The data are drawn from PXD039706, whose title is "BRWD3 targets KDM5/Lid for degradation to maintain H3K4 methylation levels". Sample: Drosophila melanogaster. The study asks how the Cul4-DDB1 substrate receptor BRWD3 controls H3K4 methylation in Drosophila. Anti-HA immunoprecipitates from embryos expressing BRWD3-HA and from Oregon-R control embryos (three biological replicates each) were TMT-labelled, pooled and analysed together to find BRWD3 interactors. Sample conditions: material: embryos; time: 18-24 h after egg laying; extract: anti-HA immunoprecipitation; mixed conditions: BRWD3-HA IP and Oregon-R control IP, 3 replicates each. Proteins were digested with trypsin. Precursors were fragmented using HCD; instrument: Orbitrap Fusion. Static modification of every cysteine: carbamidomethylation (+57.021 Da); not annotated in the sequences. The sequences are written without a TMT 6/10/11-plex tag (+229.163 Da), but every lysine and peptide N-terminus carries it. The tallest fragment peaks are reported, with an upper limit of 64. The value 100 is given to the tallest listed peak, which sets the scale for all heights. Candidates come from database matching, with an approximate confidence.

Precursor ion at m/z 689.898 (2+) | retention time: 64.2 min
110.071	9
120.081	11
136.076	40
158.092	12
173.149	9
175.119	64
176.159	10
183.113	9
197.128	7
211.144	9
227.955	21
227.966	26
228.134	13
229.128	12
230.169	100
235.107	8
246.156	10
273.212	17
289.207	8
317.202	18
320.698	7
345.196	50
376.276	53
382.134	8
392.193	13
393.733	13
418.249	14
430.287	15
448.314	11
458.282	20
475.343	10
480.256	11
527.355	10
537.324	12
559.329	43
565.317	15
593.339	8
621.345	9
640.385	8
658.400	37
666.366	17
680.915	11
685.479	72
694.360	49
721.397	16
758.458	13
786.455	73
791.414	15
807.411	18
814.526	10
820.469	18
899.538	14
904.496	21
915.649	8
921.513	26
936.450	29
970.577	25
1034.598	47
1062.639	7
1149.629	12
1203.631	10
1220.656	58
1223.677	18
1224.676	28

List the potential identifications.
DITVQIAYAR
Assignment confidence: secure

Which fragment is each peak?
175.119: y1
246.156: y2
480.256: y4
593.339: y5
721.397: y6
820.469: y7
921.513: y8
1034.598: y9
345.196: b1
458.282: b2
559.329: b3
658.400: b4
786.455: b5
899.538: b6
970.577: b7
158.092: y1-17
229.128: y2-17
392.193: y3-17
640.385: b4-18
317.202: a1
430.287: a2
758.458: a5
228.134: VQ internal
235.107: AY internal
136.076: Imm-Y
230.169: tag ion